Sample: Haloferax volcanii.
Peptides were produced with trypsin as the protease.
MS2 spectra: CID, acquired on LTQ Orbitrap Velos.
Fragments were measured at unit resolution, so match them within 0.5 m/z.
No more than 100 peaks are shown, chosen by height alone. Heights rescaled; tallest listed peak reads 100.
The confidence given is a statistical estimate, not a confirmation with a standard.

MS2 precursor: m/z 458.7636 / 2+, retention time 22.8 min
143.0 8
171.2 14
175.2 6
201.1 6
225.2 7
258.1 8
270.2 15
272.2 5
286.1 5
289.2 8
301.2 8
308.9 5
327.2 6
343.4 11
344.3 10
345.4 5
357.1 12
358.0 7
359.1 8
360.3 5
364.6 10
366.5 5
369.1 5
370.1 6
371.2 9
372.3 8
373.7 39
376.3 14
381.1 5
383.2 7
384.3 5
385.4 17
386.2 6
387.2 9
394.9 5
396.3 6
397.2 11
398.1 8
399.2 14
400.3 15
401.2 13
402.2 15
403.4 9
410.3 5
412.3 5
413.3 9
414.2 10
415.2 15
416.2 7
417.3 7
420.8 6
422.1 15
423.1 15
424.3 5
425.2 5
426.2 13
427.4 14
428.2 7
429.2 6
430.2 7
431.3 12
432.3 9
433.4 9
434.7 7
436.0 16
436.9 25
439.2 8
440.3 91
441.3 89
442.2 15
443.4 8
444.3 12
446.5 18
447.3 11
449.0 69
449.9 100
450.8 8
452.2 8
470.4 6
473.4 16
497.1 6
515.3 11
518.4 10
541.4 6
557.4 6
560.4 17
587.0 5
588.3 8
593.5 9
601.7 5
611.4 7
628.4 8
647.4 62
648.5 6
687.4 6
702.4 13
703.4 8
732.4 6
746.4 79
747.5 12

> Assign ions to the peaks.
175.2	y1 +R
289.2	y2 +N
402.2	y3 +L
473.4	y4 +A
560.4	y5 +S
647.4	y6 +S
746.4	y7 +V
373.7	y7++
171.2	b2 +AV
270.2	b3 +V
444.3	b5 +SS
515.3	b6 +A
628.4	b7 +L
426.2	b5-H2O
449.9	precursor-H2O++
648.5	y6 13C
747.5	y7 13C

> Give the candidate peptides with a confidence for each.
AVVSSALNR
Est. probability: 0.99

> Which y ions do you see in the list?
y1, y2, y3, y4, y5, y6 and y7.

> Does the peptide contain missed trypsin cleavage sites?
Missed sites: 0.

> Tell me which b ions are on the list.
b2, b3, b5, b6 and b7.